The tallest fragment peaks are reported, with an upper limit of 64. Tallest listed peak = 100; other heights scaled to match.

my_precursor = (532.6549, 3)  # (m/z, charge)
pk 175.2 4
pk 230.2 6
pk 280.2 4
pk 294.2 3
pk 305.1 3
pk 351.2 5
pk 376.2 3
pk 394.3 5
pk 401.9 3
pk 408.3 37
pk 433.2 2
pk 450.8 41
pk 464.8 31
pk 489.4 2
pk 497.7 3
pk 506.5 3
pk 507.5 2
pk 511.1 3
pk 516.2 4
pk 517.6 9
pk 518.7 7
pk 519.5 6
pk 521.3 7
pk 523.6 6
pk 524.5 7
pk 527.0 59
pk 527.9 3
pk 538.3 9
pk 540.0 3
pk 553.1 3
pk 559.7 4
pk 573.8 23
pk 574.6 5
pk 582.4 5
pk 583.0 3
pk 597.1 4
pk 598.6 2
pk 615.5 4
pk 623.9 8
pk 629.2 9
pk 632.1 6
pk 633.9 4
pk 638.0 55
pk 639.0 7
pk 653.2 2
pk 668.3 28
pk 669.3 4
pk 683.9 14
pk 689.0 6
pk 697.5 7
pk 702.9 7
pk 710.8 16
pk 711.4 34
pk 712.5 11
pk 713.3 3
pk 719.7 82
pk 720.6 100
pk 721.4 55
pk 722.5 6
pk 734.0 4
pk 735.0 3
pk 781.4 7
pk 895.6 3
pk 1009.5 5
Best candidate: [+229.1629]-K[+229.1629]NNIFAQFR (0.99)
Formula: C68[13C]8H120N18[15N]2O17
Bonds covered: 8 of 8
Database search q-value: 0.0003
Species: Mus musculus
Ions assigned:
pk 175.2 4 y1
pk 230.2 6 ?
pk 280.2 4 ?
pk 294.2 3 ?
pk 305.1 3 ?
pk 351.2 5 ?
pk 376.2 3 ?
pk 394.3 5 ?
pk 401.9 3 ?
pk 408.3 37 b3++
pk 433.2 2 y3-NH3
pk 450.8 41 ?
pk 464.8 31 b4++
pk 489.4 2 ?
pk 497.7 3 ?
pk 506.5 3 ?
pk 507.5 2 ?
pk 511.1 3 ?
pk 516.2 4 ?
pk 517.6 9 ?
pk 518.7 7 ?
pk 519.5 6 ?
pk 521.3 7 y4
pk 523.6 6 ?
pk 524.5 7 ?
pk 527.0 59 p-H2O+++
pk 527.9 3 ?
pk 538.3 9 b5++
pk 540.0 3 ?
pk 553.1 3 ?
pk 559.7 4 ?
pk 573.8 23 b6++
pk 574.6 5 ?
pk 582.4 5 ?
pk 583.0 3 ?
pk 597.1 4 ?
pk 598.6 2 ?
pk 615.5 4 ?
pk 623.9 8 ?
pk 629.2 9 b7-H2O++
pk 632.1 6 ?
pk 633.9 4 ?
pk 638.0 55 b7++
pk 639.0 7 ?
pk 653.2 2 ?
pk 668.3 28 y5
pk 669.3 4 y5 M+1
pk 683.9 14 ?
pk 689.0 6 ?
pk 697.5 7 ?
pk 702.9 7 ?
pk 710.8 16 ?
pk 711.4 34 b8++
pk 712.5 11 ?
pk 713.3 3 ?
pk 719.7 82 ?
pk 720.6 100 ?
pk 721.4 55 ?
pk 722.5 6 ?
pk 734.0 4 ?
pk 735.0 3 ?
pk 781.4 7 y6
pk 895.6 3 y7
pk 1009.5 5 y8

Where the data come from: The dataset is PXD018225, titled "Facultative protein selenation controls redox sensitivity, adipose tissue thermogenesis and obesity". The sample originates from Mus musculus. Tissue homogenized with TCEP and iodoacetamide or NEM alkylation, LysC/trypsin digestion, C18 SPE; nanoLC C18 180 min gradient, data-dependent MS/MS on Orbitrap (Fusion/Velos), some experiments with TMT SPS-MS3 quantitation. The proteins had been digested by trypsin. Fragmentation: CID; instrument: LTQ Orbitrap Velos. The fragment scans are low resolution (about ±0.5 m/z).